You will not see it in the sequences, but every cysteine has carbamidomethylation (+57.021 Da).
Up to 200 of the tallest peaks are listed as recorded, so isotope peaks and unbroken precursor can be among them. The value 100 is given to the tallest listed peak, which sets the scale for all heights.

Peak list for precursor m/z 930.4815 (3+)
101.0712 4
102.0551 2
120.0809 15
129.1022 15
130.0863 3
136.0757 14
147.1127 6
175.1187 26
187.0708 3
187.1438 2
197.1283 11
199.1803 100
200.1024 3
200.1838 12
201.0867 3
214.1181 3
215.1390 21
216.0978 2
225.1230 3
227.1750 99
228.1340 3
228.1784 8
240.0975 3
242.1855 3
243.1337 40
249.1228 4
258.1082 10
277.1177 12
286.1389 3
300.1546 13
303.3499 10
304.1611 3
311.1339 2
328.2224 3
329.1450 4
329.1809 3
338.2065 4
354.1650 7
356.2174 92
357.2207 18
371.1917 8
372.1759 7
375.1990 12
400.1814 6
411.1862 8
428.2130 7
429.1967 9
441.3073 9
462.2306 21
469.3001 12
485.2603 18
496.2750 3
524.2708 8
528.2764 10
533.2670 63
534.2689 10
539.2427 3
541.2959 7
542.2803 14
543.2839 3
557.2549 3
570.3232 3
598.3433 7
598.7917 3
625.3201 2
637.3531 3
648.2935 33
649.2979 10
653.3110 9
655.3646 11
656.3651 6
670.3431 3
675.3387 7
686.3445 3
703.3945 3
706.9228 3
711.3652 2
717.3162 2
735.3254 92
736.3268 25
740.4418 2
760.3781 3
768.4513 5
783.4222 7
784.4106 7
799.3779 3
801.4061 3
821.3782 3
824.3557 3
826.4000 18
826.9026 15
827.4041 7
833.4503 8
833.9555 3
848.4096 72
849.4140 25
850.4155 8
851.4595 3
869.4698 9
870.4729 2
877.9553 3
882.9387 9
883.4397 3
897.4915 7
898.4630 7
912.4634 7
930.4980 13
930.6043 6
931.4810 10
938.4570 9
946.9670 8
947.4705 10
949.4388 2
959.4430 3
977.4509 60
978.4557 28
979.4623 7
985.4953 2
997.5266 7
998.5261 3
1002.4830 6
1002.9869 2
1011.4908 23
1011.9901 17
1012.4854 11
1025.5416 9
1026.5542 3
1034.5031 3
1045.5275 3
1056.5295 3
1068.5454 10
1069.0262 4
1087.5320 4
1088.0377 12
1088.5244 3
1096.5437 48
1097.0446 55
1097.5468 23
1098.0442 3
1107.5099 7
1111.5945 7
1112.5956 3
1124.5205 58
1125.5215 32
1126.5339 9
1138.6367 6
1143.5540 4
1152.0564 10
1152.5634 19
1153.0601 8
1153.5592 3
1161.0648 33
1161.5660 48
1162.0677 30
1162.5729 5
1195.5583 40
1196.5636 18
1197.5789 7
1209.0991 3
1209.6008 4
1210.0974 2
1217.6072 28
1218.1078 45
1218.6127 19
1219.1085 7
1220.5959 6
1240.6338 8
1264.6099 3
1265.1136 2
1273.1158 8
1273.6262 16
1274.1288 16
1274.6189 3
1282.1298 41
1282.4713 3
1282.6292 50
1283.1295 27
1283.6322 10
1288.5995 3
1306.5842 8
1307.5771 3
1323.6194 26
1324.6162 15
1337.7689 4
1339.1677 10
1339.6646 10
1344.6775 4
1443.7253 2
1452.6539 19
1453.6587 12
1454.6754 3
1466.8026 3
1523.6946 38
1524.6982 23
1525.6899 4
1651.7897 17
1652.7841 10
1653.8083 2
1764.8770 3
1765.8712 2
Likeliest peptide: ILEIEGLEQLKAEQAFELSDASAER
Estimated confidence: 0.99
Modified residues: none | Molecular formula: C121H197N31O44 | Calculated mass: 2788.4131 Da | Mass error: +3.4 ppm | Explained intensity: 85% | Bond coverage: 23 of 24 | Order taken from the database: none
Annotated peaks:
- 101.0712: Imm-Q
- 102.0551: Imm-E
- 120.0809: Imm-F
- 175.1187: y1
- 187.0708: internal EG
- 199.1803: a2
- 200.1024: internal QA
- 200.1838: a2 isotope
- 201.0867: internal AE
- 215.1390: internal LE-CO
- 225.1230: internal LE-H2O
- 227.1750: b2
- 228.1784: b2 isotope
- 240.0975: internal EQ-H2O
- 242.1855: internal LK
- 243.1337: internal LE
- 249.1228: internal FE-CO
- 258.1082: internal EQ
- 277.1177: internal FE
- 300.1546: internal IEG
- 304.1611: y2
- 311.1339: internal AEQ-H2O
- 328.2224: a3
- 329.1450: internal AEQ
- 329.1809: internal KAE
- 338.2065: b3-H2O
- 354.1650: internal EIE-H2O
- 356.2174: b3
- 357.2207: b3 isotope
- 371.1917: internal LEQ
- 372.1759: internal EIE
- 375.1990: y3
- 400.1814: internal AEQA
- 428.2130: internal GLEQ
- 429.1967: internal EIEG
- 441.3073: a4
- 462.2306: y4
- 469.3001: b4
- 485.2603: internal LEIE
- 533.2670: y5
- 534.2689: y5 isotope
- 598.3433: b5
- 637.3531: b6-H2O
- 648.2935: y6
- 649.2979: y6 isotope
- 653.3110: y12-H2O 2+
- 655.3646: b6
- 656.3651: b6 isotope
- 717.3162: y7-H2O
- 735.3254: y7
- 736.3268: y7 isotope
- 768.4513: b7
- 826.4000: y15 2+
- 826.9026: y15 2+ isotope
- 827.4041: y15 2+ 2nd isotope
- 833.4503: b15 2+
- 833.9555: b15 2+ isotope
- 848.4096: y8
- 849.4140: y8 isotope
- 850.4155: y8 2nd isotope
- 882.9387: y16 2+
- 883.4397: y16 2+ isotope
- 897.4915: b8
- 938.4570: y17-NH3 2+
- 946.9670: y17 2+
- 947.4705: y17 2+ isotope
- 959.4430: y9-H2O
- 977.4509: y9
- 978.4557: y9 isotope
- 979.4623: y9 2nd isotope
- 1002.4830: y18-H2O 2+
- 1002.9869: y18-H2O 2+ isotope
- 1011.4908: y18 2+
- 1011.9901: y18 2+ isotope
- 1012.4854: y18 2+ 2nd isotope
- 1025.5416: b9
- 1087.5320: y20-H2O 2+
- 1088.0377: y20-NH3 2+
- 1096.5437: y20 2+
- 1097.0446: y20 2+ isotope
- 1097.5468: y20 2+ 2nd isotope
- 1098.0442: y20 2+ 3rd isotope
- 1124.5205: y10
- 1125.5215: y10 isotope
- 1126.5339: y10 2nd isotope
- 1138.6367: b10
- 1152.0564: y21-H2O 2+
- 1152.5634: y21-H2O 2+ isotope
- 1153.0601: y21-H2O 2+ 2nd isotope
- 1153.5592: y21-H2O 2+ 3rd isotope
- 1161.0648: y21 2+
- 1161.5660: y21 2+ isotope
- 1162.0677: y21 2+ 2nd isotope
- 1162.5729: y21 2+ 3rd isotope
- 1195.5583: y11
- 1196.5636: y11 isotope
- 1209.0991: y22-NH3 2+
- 1209.6008: y22-NH3 2+ isotope
- 1210.0974: y22-NH3 2+ 2nd isotope
- 1217.6072: y22 2+
- 1218.1078: y22 2+ isotope
- 1218.6127: y22 2+ 2nd isotope
- 1219.1085: y22 2+ 3rd isotope
- 1273.1158: y23-H2O 2+
- 1273.6262: y23-NH3 2+
- 1274.1288: y23-NH3 2+ isotope
- 1282.1298: y23 2+
- 1282.6292: y23 2+ isotope
- 1283.1295: y23 2+ 2nd isotope
- 1283.6322: y23 2+ 3rd isotope
- 1306.5842: y12-NH3
- 1307.5771: y12-NH3 isotope
- 1323.6194: y12
- 1324.6162: y12 isotope
- 1337.7689: b12
- 1452.6539: y13
- 1453.6587: y13 isotope
- 1466.8026: b13
- 1523.6946: y14
- 1524.6982: y14 isotope
- 1525.6899: y14 2nd isotope
- 1651.7897: y15
- 1652.7841: y15 isotope
- 1764.8770: y16
- 1765.8712: y16 isotope

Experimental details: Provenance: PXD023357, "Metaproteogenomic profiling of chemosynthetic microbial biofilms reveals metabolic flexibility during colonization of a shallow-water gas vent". Experimental condition: organism: microbial mat metagenome (Epsilon- and Gammaproteobacteria); material: filamentous microbial biofilm; setting: shallow-water marine gas vent, about 3 m depth; extract: total protein, Laemmli buffer and urea, in-gel trypsin digest; method: label-free nanoLC-MS/MS, C18, Q Exactive HF, data-dependent acquisition. Protease: trypsin.